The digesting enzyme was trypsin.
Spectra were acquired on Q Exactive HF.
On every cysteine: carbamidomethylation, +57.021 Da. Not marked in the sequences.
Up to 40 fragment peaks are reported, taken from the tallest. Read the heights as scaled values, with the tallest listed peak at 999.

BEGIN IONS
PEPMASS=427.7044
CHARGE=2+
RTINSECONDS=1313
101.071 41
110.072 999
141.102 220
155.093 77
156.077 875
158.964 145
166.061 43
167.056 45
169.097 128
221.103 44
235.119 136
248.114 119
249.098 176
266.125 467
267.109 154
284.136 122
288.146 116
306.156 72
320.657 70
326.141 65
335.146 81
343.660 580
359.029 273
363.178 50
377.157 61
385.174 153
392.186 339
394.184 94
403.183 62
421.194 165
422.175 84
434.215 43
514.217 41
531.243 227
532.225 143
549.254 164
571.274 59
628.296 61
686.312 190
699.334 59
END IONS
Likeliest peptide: HEQTDPK
Match confidence: tentative, 60%
Measured neutral mass: 853.394 Da
Assigned peaks: 267.11 is b(2), 571.27 is y(5)-NH3, 699.33 is y(6)-H2O, 249.10 is b(2)-H2O, 377.16 is b(3)-H2O, 101.07 is immonium Q, 110.07 is immonium H